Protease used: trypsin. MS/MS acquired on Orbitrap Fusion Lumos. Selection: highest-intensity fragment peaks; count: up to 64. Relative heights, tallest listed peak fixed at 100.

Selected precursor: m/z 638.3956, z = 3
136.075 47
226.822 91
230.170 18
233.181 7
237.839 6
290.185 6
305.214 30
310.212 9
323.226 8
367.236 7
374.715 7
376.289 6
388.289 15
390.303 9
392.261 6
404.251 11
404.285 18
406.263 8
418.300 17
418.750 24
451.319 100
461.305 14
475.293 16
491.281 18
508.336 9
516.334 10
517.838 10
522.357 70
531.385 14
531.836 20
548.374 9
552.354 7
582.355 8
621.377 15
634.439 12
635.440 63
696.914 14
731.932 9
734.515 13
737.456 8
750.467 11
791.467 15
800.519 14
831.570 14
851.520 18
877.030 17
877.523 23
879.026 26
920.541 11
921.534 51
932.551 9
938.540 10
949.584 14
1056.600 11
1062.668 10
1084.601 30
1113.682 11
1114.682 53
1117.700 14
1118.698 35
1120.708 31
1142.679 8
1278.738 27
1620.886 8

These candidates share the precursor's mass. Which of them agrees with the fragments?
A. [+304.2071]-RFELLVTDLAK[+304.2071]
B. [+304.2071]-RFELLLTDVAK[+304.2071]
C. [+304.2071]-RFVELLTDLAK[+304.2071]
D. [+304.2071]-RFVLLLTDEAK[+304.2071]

The answer is C.

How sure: firm, 99%
Peak assignments:
305.214 intact tag
418.750 b4(2+)
451.319 y1
475.293 b5(2+)
522.357 y2
531.836 b6(2+)
582.355 b7(2+)
635.440 y3
731.932 b10(2+)
750.467 y4
851.520 y5
932.551 b5-NH3
949.584 b5
1062.668 b6
1278.738 b8